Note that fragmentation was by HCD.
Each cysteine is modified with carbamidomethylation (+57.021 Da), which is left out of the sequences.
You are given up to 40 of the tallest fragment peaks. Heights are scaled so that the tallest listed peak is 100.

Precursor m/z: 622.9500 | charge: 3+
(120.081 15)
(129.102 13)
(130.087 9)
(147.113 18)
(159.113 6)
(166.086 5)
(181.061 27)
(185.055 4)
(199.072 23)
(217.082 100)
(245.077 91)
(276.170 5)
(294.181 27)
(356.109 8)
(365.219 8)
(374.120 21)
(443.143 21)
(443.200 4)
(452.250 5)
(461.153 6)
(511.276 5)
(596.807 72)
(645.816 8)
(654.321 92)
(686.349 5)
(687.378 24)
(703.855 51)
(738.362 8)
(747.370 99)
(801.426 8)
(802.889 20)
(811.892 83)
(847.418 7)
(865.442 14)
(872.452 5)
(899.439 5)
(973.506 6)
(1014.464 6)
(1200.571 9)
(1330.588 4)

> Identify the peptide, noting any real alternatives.
DEESVDGNRPSSAASAFK (highly likely, 90%)

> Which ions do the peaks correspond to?
| m/z | ion |
|---|---|
| 120.081 | imm(F) |
| 129.102 | y1-H2O |
| 130.087 | y1-NH3 |
| 147.113 | y1 |
| 217.082 | a2 |
| 245.077 | b2 |
| 276.170 | y2-H2O |
| 294.181 | y2 |
| 356.109 | b3-H2O |
| 365.219 | y3 |
| 374.120 | b3 |
| 443.143 | b4-H2O |
| 443.200 | int. DGNR |
| 452.250 | y4 |
| 461.153 | b4 |
| 511.276 | y10++ |
| 596.807 | y12++ |
| 654.321 | y13++ |
| 703.855 | y14++ |
| 738.362 | y15-H2O++ |
| 747.370 | y15++ |
| 802.889 | y16-H2O++ |
| 811.892 | y16++ |
| 865.442 | y9 |